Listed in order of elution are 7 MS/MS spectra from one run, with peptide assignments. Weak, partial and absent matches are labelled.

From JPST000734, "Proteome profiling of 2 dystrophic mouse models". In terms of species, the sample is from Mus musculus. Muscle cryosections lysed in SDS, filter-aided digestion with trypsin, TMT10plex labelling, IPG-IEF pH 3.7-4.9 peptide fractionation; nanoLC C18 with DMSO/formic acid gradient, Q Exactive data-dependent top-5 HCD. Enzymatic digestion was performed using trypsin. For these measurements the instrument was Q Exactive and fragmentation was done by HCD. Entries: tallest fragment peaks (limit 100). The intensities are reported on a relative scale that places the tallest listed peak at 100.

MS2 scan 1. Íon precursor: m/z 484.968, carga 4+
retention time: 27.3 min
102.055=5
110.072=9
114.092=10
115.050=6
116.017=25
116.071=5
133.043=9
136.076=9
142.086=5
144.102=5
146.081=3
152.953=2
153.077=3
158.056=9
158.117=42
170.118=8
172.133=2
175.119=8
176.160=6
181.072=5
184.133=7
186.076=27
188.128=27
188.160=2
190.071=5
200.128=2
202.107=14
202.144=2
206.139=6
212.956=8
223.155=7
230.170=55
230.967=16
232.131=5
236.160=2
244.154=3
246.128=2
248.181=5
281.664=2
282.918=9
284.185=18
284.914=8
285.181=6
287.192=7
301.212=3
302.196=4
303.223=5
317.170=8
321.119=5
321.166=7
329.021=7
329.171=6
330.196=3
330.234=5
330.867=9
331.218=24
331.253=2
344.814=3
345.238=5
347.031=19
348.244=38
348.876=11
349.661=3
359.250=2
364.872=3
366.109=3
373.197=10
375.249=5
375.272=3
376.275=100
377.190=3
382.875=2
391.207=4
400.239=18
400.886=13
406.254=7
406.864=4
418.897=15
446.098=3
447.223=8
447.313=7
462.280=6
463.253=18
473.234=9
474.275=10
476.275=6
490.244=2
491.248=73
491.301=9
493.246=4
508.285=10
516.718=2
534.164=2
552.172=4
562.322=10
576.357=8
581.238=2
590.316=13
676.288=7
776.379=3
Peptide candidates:
  [+229.1629]-TC[+57.0215]VADESAANC[+57.0215]DK[+229.1629] with a calcium ion in place of two protons (+37.947 Da) (unlocalised) (fairly confident)
Identified fragments:
- y1, 376.28
- y7²⁺, 516.72
- y8²⁺, 581.24
- b1, 331.22
- b2, 491.25
- b3, 590.32
- b5, 776.38
- y1-NH3, 359.25
- b2-H2O, 473.23
- a1, 303.22
- a2, 463.25
- a3, 562.32
- Imm-E, 102.06
- Imm-C(cam), 133.04
- tag ion, 230.17

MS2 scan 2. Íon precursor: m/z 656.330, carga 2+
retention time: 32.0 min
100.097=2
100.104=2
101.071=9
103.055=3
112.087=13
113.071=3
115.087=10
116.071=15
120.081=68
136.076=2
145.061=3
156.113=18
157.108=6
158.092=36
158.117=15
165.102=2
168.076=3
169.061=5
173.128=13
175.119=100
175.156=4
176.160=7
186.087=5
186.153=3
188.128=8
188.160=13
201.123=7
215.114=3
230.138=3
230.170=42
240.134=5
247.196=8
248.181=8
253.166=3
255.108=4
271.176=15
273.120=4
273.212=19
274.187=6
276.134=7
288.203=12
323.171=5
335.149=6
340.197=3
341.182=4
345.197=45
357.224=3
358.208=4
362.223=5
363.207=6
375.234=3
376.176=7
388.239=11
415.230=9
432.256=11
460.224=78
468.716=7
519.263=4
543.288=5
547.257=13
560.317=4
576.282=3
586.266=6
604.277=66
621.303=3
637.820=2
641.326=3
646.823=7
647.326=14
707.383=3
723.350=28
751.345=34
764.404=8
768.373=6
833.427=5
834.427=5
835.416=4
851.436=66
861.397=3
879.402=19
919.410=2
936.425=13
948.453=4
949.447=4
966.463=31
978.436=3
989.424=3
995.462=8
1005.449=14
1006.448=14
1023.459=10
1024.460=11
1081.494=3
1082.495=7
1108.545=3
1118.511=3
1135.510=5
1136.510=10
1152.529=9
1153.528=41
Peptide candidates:
  [+229.1629]-DDSGFQGSLR at M+1 (confident)
Theoretical neutral mass: 1309.6465 Da; Explained intensity: 73%
Identified fragments:
- y1, 175.12
- y2, 288.20
- y3, 375.23
- y4, 432.26
- y5, 560.32
- y6, 707.38
- y7, 764.40
- y8, 851.44
- y9, 966.46
- b1, 345.20
- b2, 460.22
- b3, 547.26
- b4, 604.28
- b5, 751.35
- b6, 879.40
- b7, 936.43
- b8, 1023.46
- y1-H2O, 157.11
- y1-NH3, 158.09
- y2-NH3, 271.18
- y3-H2O, 357.22
- y3-NH3, 358.21
- y4-NH3, 415.23
- y5-NH3, 543.29
- y8-H2O, 833.43
- y9-H2O, 948.45
- b4-H2O, 586.27
- b6-H2O, 861.40
- b8-H2O, 1005.45
- a3, 519.26
- a4, 576.28
- a5, 723.35
- a8, 995.46
- p-H2O²⁺, 646.82
- internal SG, 145.06
- internal SL-CO, 173.13
- internal QG, 186.09
- internal SL, 201.12
- internal QGS-H2O, 255.11
- internal QGS, 273.12
- internal FQ, 276.13
- Imm-Q, 101.07
- Imm-R-NH3, 112.09
- Imm-F, 120.08
- tag ion, 230.17
- p-H2O²⁺ iso1, 647.33
- y8-H2O iso1, 834.43
- b8-H2O iso1, 1006.45
- b8 iso1, 1024.46

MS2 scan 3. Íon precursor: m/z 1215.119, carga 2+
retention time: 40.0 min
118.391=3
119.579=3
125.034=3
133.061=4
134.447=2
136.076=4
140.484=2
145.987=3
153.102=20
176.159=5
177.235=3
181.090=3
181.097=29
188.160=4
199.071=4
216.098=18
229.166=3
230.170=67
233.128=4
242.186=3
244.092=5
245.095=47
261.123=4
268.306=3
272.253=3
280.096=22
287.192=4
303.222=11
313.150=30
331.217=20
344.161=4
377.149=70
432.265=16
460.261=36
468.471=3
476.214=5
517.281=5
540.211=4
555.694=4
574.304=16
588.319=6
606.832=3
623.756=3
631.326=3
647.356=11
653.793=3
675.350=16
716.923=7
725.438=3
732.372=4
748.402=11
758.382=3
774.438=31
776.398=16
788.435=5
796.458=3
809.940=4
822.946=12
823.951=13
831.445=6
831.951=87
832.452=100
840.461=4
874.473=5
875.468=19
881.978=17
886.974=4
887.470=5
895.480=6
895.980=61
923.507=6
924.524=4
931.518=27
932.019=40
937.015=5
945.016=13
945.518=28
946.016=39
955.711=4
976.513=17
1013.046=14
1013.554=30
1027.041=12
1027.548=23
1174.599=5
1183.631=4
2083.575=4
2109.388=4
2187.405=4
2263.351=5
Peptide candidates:
  [+229.1629]-TEGGTTVTVK[+229.1629]DDQVYPM[+15.9949]N (confident)
Theoretical neutral mass: 2428.2198 Da; Explained intensity: 71%; Specificity: one end was not made by the enzyme
Identified fragments:
- y1, 133.06
- y2, 280.10
- y3, 377.15
- y4, 540.21
- b1, 331.22
- b2, 460.26
- b3, 517.28
- b4, 574.30
- b5, 675.35
- b6, 776.40
- b7, 875.47
- b8, 976.51
- b10²⁺, 716.92
- b11²⁺, 774.44
- b12²⁺, 831.95
- b13²⁺, 895.98
- b14²⁺, 945.52
- b15²⁺, 1027.04
- y2-CH4SO, 216.10
- y3-CH4SO, 313.15
- y4-CH4SO, 476.21
- b6-H2O, 758.38
- b12-H2O²⁺, 822.95
- b13-H2O²⁺, 886.97
- b13-NH3²⁺, 887.47
- a1, 303.22
- a2, 432.27
- a5, 647.36
- a6, 748.40
- internal YP-CO, 233.13
- internal DQ, 244.09
- internal PM[+15.9949], 245.10
- internal YP, 261.12
- internal K[+229.1629]DD, 588.32
- Imm-Y, 136.08
- tag ion, 230.17
- b12²⁺ iso1, 832.45
- b14²⁺ iso1, 946.02
- b15²⁺ iso1, 1027.55

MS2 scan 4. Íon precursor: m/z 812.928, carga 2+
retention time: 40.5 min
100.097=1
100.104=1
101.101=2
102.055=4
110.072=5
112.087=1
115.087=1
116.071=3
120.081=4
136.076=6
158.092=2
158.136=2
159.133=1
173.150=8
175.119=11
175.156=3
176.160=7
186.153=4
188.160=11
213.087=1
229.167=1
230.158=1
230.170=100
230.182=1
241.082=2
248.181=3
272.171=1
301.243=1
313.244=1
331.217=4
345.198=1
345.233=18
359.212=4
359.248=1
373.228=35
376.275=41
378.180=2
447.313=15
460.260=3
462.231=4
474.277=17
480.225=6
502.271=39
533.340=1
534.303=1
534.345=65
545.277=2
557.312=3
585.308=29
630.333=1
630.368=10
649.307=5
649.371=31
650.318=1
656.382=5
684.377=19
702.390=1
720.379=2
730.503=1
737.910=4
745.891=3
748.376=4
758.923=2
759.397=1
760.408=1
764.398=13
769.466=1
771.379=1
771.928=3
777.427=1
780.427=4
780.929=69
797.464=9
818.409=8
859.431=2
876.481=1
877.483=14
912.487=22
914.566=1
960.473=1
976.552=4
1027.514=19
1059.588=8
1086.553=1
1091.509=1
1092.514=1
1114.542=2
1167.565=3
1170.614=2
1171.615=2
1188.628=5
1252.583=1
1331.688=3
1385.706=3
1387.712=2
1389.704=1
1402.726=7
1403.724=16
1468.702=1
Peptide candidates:
  [+229.1629]-E[+14.0157]EM[+15.9949]VLDDSAK[+229.1629] (leaning)
  [+229.1629]-EE[+14.0157]M[+15.9949]VLDDSAK[+229.1629] (doubtful)
Identified fragments for the leading candidate:
- y1, 376.28
- y2, 447.31
- y3, 534.35
- y4, 649.37
- y5, 764.40
- y6, 877.48
- y7, 976.55
- b1, 373.23
- b2, 502.27
- b3, 649.31
- b4, 748.38
- b7, 1091.51
- y1-NH3, 359.25
- y8-CH4SO, 1059.59
- y9-CH4SO, 1188.63
- b3-CH4SO, 585.31
- b4-CH4SO, 684.38
- b5-CH4SO, 797.46
- b6-CH4SO, 912.49
- b7-CH4SO, 1027.51
- b8-CH4SO, 1114.54
- a1, 345.23
- a2, 474.28
- a4, 720.38
- p-CH4SO²⁺, 780.93
- Imm-E, 102.06
- tag ion, 230.17
- b7 iso1, 1092.51

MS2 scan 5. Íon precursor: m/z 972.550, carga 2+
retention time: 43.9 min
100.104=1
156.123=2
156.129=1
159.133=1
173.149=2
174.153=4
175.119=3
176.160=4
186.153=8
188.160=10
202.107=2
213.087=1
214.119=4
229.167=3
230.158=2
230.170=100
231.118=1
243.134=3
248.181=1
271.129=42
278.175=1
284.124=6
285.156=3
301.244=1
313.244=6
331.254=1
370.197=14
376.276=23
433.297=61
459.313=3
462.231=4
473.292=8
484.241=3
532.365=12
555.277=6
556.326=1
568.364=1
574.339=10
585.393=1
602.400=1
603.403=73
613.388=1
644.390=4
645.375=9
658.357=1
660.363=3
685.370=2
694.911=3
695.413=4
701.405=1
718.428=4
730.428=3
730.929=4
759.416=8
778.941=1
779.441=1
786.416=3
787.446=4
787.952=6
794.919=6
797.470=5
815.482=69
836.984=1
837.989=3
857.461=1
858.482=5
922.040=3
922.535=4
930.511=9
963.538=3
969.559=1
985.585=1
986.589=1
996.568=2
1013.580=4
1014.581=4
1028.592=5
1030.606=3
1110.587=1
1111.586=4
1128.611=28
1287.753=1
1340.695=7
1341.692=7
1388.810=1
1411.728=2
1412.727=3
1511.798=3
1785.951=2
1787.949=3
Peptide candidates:
  [+229.1629]-GIVNATK[+100.0160]DPDAVGK[+229.1629] at M+1 (fairly confident)
Theoretical neutral mass: 1942.0777 Da; Explained intensity: 64%
Identified fragments:
- y1, 376.28
- y2, 433.30
- y3, 532.37
- y4, 603.40
- y5, 718.43
- y6, 815.48
- y7, 930.51
- b4, 613.39
- b7, 1013.58
- b8, 1128.61
- b10, 1340.70
- b11, 1411.73
- y4-H2O, 585.39
- y5-NH3, 701.41
- y6-H2O, 797.47
- b8-NH3, 1111.59
- a7, 985.59
- p-NH3²⁺, 963.54
- internal DP, 213.09
- internal VN, 214.12
- internal PDA, 284.12
- internal VNA, 285.16
- tag ion, 230.17
- a7 iso1, 986.59
- b7 iso1, 1014.58
- b10 iso1, 1341.69
- b11 iso1, 1412.73

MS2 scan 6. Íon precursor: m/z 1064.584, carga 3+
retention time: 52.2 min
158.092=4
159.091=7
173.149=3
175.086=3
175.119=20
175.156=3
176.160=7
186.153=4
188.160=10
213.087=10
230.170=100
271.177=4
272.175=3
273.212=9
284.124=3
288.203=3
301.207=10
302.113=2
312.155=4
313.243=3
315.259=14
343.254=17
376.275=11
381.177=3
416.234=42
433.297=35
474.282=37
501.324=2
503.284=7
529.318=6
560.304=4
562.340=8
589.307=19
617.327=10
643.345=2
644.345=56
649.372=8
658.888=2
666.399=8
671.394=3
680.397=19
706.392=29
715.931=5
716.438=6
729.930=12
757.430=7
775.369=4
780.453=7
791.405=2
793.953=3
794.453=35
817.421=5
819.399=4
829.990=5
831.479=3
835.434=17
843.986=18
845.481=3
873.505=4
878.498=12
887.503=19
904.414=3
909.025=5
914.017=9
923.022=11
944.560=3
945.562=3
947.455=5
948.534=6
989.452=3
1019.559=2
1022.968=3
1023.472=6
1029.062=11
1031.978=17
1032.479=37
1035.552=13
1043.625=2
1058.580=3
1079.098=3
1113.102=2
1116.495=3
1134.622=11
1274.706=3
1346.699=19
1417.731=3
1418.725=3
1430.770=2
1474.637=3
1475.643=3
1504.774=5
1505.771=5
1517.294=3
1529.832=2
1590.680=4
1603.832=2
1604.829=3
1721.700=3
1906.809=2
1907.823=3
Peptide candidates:
  [+229.1629]-ADLDISGTK[+229.1629]VEVSAPDVSIEGSEGK[+229.1629] at M+1 (confident)
Theoretical neutral mass: 3189.7225 Da; Explained intensity: 61%
Identified fragments:
- y1, 376.28
- y2, 433.30
- y3, 562.34
- y4, 649.37
- y5, 706.39
- y6, 835.43
- y8, 1035.55
- y9, 1134.62
- y11, 1346.70
- y12, 1417.73
- y13, 1504.77
- y14, 1603.83
- b1, 301.21
- b2, 416.23
- b3, 529.32
- b4, 644.35
- b5, 757.43
- b9²⁺, 680.40
- b10²⁺, 729.93
- b11²⁺, 794.45
- b12²⁺, 843.99
- b13²⁺, 887.50
- b14²⁺, 923.02
- b16²⁺, 1029.06
- y6-H2O, 817.42
- b9-H2O²⁺, 671.39
- b13-H2O²⁺, 878.50
- b14-H2O²⁺, 914.02
- b18-H2O²⁺, 1113.10
- a1, 273.21
- a3, 501.32
- p-NH3³⁺, 1058.58
- internal PD, 213.09
- internal APD, 284.12
- internal PDV, 312.16
- tag ion, 230.17
- y12 iso1, 1418.73
- y13 iso1, 1505.77
- y14 iso1, 1604.83

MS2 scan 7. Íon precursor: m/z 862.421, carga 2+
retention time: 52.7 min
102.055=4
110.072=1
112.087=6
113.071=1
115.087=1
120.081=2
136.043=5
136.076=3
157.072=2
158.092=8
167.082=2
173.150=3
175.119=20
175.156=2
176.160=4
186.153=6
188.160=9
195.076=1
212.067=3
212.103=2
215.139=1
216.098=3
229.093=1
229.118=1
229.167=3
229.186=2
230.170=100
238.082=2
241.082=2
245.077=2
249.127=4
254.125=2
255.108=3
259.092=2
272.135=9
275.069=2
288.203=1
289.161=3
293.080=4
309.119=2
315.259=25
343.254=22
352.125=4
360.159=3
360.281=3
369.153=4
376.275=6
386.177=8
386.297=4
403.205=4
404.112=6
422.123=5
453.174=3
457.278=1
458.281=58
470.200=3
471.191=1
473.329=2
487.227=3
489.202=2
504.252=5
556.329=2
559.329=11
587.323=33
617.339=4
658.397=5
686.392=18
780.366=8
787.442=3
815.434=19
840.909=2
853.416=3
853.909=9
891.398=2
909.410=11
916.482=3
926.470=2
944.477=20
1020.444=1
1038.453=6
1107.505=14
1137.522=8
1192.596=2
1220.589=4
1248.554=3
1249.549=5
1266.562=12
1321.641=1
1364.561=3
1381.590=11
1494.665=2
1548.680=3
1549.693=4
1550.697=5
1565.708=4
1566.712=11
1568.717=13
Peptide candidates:
  [+229.1629]-IDEVEEM[+31.9898]LTNNR (fairly confident)
Theoretical neutral mass: 1722.8297 Da; Explained intensity: 78%
Identified fragments:
- y1, 175.12
- y2, 289.16
- y3, 403.21
- y4, 504.25
- y5, 617.34
- y6, 780.37
- y7, 909.41
- y8, 1038.45
- y9, 1137.52
- y10, 1266.56
- y11, 1381.59
- b1, 343.25
- b2, 458.28
- b3, 587.32
- b4, 686.39
- b5, 815.43
- b6, 944.48
- b7, 1107.51
- b8, 1220.59
- b9, 1321.64
- y1-NH3, 158.09
- y2-NH3, 272.14
- y3-NH3, 386.18
- y4-NH3, 487.23
- y7-H2O, 891.40
- y8-H2O, 1020.44
- y10-H2O, 1248.55
- y11-NH3, 1364.56
- b6-H2O, 926.47
- a1, 315.26
- a3, 559.33
- a4, 658.40
- a5, 787.44
- a6, 916.48
- a8, 1192.60
- p-H2O²⁺, 853.42
- p-NH3²⁺, 853.91
- internal LT, 215.14
- internal TN, 216.10
- internal NN, 229.09
- internal EV, 229.12
- internal EE-H2O, 241.08
- internal DE, 245.08
- internal EE, 259.09
- internal EM[+31.9898]-H2O, 275.07
- internal EM[+31.9898], 293.08
- internal EEM[+31.9898]-H2O, 404.11
- internal EEM[+31.9898], 422.12
- Imm-E, 102.06
- Imm-R-NH3, 112.09
- tag ion, 230.17
- y10-H2O iso1, 1249.55